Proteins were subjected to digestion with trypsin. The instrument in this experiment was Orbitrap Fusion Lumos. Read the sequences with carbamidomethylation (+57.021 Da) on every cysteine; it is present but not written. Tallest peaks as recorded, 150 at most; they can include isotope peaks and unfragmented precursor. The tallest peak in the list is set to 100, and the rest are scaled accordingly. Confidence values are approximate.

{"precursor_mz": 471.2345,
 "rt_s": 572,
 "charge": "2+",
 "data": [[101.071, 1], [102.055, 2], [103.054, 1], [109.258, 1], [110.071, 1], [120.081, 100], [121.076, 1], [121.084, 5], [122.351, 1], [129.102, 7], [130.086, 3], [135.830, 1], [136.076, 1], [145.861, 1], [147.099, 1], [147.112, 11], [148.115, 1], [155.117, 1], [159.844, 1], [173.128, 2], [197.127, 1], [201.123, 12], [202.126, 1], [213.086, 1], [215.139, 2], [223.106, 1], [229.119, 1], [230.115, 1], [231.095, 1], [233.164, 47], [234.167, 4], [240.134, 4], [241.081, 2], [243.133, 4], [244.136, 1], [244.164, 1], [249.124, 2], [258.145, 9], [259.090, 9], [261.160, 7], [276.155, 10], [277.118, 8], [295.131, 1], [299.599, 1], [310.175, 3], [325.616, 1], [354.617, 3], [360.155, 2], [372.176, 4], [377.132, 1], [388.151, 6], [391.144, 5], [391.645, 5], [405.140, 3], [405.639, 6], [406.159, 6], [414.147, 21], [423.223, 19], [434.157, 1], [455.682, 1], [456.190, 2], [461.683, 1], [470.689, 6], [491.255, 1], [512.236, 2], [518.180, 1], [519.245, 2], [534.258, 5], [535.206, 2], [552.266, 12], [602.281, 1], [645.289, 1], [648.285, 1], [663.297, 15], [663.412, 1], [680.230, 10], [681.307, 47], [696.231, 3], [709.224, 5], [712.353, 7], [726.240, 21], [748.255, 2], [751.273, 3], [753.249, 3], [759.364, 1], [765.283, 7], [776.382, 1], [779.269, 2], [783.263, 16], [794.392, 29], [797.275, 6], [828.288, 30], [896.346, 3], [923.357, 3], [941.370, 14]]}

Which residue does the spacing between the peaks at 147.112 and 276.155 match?
The spacing of 129.043 matches glutamate (E), whose residue mass is 129.043.

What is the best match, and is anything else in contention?
FLEEFEK - 0.99

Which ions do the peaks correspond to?
- imm. E, 102.055
- imm. F, 120.081
- imm. F isotope, 121.084
- y1-H2O, 129.102
- y1-NH3, 130.086
- y1, 147.112
- y1 isotope, 148.115
- LE-CO internal, 215.139
- EE-CO internal, 231.095
- a2, 233.164
- a2 isotope, 234.167
- EE-H2O internal, 241.081
- LE internal, 243.133
- LE internal isotope, 244.136
- EF-CO internal, 249.124
- y2-H2O, 258.145
- EE internal, 259.090
- b2, 261.160
- y2, 276.155
- EF internal, 277.118
- LEE internal, 372.176
- EEF-H2O internal, 388.151
- EEF internal, 406.159
- y3, 423.223
- b4, 519.245
- y4-H2O, 534.258
- EEFE internal, 535.206
- y4, 552.266
- y5-H2O, 663.297
- y5, 681.307
- y6-H2O, 776.382
- y6, 794.392

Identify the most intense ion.
m/z 120.081 corresponds to imm. F, i.e. the immonium ion of phenylalanine.

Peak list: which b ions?
b2 and b4.

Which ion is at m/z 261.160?
The ion b2 gives the peak at m/z 261.160; it corresponds to the first 2 residues (FL), charge 1+.

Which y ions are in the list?
y1, y2, y3, y4, y5 and y6.